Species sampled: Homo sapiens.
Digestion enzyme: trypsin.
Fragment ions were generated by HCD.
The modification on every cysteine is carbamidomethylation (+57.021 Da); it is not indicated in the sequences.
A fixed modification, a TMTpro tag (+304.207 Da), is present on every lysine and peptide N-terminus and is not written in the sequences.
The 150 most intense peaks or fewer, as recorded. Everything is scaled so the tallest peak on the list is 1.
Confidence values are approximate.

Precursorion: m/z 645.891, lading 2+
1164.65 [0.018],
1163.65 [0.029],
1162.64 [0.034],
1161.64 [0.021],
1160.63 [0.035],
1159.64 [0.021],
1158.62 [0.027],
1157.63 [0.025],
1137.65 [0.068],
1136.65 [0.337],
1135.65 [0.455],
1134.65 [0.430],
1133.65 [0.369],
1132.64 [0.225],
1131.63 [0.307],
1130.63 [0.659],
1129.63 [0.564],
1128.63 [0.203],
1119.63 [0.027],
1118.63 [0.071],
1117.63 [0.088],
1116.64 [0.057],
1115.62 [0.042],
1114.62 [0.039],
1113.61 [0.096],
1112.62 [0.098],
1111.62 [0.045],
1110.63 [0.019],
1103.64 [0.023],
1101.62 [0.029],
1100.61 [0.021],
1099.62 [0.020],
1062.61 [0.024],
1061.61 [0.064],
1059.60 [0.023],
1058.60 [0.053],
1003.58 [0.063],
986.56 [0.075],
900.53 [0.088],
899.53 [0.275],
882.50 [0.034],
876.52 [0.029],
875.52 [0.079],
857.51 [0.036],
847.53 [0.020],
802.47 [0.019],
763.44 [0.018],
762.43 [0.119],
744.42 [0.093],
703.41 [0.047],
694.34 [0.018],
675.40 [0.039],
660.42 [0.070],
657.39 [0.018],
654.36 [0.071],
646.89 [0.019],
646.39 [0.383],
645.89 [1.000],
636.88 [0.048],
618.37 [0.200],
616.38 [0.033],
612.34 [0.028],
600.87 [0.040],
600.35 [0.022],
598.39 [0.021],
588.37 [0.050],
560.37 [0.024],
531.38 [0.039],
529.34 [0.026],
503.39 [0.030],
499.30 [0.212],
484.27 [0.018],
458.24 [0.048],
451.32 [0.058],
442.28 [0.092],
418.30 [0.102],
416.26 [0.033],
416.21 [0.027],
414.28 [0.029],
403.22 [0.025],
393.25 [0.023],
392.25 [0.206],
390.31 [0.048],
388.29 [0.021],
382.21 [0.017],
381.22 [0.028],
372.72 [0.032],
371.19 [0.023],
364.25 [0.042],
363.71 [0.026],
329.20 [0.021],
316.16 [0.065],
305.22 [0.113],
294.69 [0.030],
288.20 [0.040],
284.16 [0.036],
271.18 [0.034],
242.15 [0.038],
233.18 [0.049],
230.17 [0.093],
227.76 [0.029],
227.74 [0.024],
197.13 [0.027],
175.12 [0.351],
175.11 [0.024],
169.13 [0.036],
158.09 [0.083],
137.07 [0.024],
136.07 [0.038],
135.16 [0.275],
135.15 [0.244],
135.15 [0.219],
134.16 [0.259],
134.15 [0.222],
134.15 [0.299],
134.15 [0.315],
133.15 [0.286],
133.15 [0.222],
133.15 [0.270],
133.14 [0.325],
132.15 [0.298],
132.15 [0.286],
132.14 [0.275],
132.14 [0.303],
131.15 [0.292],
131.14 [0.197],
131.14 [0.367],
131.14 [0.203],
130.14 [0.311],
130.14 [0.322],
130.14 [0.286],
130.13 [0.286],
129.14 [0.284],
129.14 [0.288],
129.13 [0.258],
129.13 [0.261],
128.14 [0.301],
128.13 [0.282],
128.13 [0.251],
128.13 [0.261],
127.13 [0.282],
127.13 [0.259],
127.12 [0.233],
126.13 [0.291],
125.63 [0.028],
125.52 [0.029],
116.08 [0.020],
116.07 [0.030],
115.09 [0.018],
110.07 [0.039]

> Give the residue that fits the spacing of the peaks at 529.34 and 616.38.
The gap comes to 87.04. The residue that fits is serine (S), residue mass 87.03.

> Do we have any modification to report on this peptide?
None to report.

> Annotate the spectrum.
175.12 [y1] | 288.20 [y2] | 416.26 [y3] | 529.34 [y4] | 616.38 [y5] | 703.41 [y6] | 802.47 [y7] | 899.53 [y8] | 392.25 [b1] | 588.37 [b3] | 675.40 [b4] | 762.43 [b5] | 875.52 [b6] | 1003.58 [b7] | 158.09 [y1-NH3] | 271.18 [y2-NH3] | 882.50 [y8-NH3] | 657.39 [b4-H2O] | 744.42 [b5-H2O] | 857.51 [b6-H2O] | 364.25 [a1] | 560.37 [a3] | 636.88 [prec-H2O++] | 645.89 [prec++] | 284.16 [int. PVS] | 371.19 [int. PVSS] | 416.21 [int. SSLQ] | 484.27 [int. PVSSL] | 612.34 [int. PVSSLQ] | 305.22 [intact tag] | 126.13 [reporter] | 127.12 [reporter] | 127.13 [reporter] | 127.13 [reporter] | 128.13 [reporter] | 128.13 [reporter] | 128.13 [reporter] | 128.14 [reporter] | 129.13 [reporter] | 129.13 [reporter] | 129.14 [reporter] | 129.14 [reporter] | 130.13 [reporter] | 130.14 [reporter] | 130.14 [reporter] | 130.14 [reporter] | 131.14 [reporter] | 131.14 [reporter] | 131.14 [reporter] | 131.15 [reporter] | 132.14 [reporter] | 132.14 [reporter] | 132.15 [reporter] | 132.15 [reporter] | 133.14 [reporter] | 133.15 [reporter] | 133.15 [reporter] | 133.15 [reporter] | 134.15 [reporter] | 134.15 [reporter] | 134.15 [reporter] | 134.16 [reporter] | 135.15 [reporter] | 135.15 [reporter] | 135.16 [reporter] | 393.25 [b1 iso1] | 646.39 [prec++ iso1] | 646.89 [prec++ iso2] | 763.44 [b5 iso1] | 876.52 [b6 iso1] | 900.53 [y8 iso1]

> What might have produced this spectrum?
SPVSSLQIR
P(correct): 0.99

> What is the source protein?
Protein AF-10 (MLLT10, P55197), residues 689 to 697.

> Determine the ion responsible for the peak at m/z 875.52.
The ion b6 accounts for m/z 875.52: the first 6 residues (SPVSSL), charge 1+.

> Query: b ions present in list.
b1, b3, b4, b5, b6 and b7.